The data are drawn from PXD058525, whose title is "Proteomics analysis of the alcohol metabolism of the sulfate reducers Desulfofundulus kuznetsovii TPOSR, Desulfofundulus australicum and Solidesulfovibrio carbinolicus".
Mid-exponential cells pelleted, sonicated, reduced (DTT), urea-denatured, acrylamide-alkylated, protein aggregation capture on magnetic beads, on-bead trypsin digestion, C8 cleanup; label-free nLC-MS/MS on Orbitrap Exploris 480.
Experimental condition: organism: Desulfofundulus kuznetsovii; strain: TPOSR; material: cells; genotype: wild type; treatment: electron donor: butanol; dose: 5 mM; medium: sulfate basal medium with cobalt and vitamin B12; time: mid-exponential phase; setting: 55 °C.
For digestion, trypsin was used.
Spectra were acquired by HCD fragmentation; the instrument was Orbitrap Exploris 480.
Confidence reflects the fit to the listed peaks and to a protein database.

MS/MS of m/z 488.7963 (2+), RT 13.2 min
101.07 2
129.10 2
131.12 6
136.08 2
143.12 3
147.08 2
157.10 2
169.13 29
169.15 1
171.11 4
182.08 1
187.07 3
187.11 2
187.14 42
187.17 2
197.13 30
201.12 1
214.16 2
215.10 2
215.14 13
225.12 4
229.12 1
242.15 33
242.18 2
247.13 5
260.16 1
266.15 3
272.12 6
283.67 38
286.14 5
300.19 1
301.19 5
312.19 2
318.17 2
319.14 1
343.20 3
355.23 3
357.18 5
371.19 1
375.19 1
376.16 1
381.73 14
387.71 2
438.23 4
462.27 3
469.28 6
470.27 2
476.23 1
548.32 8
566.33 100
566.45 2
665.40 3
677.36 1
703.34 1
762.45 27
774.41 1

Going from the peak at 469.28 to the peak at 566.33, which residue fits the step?
The spacing comes out at 97.05. That corresponds to proline (P), residue mass 97.05.

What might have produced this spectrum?
TLPVPPAPGK
Confidence: 98%
Lower-ranked matches: none

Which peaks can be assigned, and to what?
mz,ion
301.19,y3+
469.28,y5+
566.33,y6+
283.67,y6++
665.40,y7+
762.45,y8+
381.73,y8++
215.14,b2+
312.19,b3+
129.10,y1-H2O+
187.11,y2-NH3+
197.13,b2-H2O+
187.14,a2+
266.15,PPA internal
462.27,PVPPA internal

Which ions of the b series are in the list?
b2 and b3.

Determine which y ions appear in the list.
y3, y5, y6, y7 and y8.